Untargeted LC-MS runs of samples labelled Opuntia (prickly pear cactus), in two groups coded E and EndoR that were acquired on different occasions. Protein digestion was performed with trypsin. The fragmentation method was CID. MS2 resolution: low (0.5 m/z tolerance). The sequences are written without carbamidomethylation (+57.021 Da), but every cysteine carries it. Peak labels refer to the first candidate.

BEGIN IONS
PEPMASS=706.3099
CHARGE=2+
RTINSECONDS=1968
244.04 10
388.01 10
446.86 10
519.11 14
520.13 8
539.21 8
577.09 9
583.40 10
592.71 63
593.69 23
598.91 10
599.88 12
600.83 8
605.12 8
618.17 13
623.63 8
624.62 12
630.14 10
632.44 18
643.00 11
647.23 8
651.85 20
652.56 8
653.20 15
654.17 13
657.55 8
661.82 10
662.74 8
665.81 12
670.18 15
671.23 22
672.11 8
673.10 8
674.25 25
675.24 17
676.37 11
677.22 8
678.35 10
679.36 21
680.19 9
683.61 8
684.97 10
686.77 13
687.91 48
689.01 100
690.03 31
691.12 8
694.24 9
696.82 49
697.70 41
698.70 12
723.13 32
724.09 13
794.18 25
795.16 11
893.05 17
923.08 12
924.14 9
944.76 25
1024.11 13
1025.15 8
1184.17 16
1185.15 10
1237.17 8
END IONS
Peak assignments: 519.11 y4+, 723.13 y6+, 794.18 y7+, 923.08 y8+, 1024.11 y9+, 1184.17 y10+, 592.71 y10++, 388.01 b3+, 618.17 b5+, 689.01 b6+, 893.05 b8+, 1237.17 b11+, 696.82 precursor-H2O++, 690.03 b6+ iso1, 724.09 y6+ iso1, 795.16 y7+ iso1, 924.14 y8+ iso1, 1185.15 y10+ iso1
Putative IDs:
- NICTEAGM(+15.99)CAIR	0.99
Mods: oxidation on M8; Formula: C54H94N18O20S3; Monoisotopic mass: 1410.6054 Da; Error: -0.1 ppm; Intensity explained: 42%; Cleavages seen: 7 of 11; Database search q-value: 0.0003; Measured neutral mass: 1410.605 Da; Order not shown by the fragments: N1-I2, G7-M8, C9-I11